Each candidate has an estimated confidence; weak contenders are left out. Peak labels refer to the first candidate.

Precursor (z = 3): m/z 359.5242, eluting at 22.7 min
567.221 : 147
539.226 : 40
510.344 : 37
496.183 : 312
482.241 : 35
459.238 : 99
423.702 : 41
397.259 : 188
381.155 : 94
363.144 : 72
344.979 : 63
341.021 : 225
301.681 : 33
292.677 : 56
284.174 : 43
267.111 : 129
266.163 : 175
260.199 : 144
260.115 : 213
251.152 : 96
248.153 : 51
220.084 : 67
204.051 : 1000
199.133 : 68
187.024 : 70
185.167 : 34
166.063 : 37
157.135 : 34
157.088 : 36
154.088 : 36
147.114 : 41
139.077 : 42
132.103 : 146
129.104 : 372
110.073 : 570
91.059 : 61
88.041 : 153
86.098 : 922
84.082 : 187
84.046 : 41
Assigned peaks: 84.046 = imm E-H2O, 84.082 = imm K-NH3, 86.098 = imm L/I, 88.041 = imm D, 110.073 = imm H, 132.103 = y_1, 199.133 = y_3 2+, 251.152 = int. IH, 260.199 = y_2, 266.163 = int. HK, 267.111 = b_2, 363.144 = b_3-H2O, 381.155 = b_3, 397.259 = y_3, 496.183 = b_4, 510.344 = y_4, 539.226 = a_5, 567.221 = b_5
Candidate sequences: {"HENDAIHKI": "99%"}
Mods: none | Molecular formula: C46H73N15O15 | Protein match: Tubulin delta chain (TUBD1, Q9UJT1) | Residues: 204-212 | Protein's organism: Homo sapiens | Neutral mass: 1075.551 Da

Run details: The sample was prepared from Homo sapiens. Keep in mind that nobody digested this sample with a protease before measuring it. Mass spectrometer: Q Exactive HF. Fragmentation method: HCD.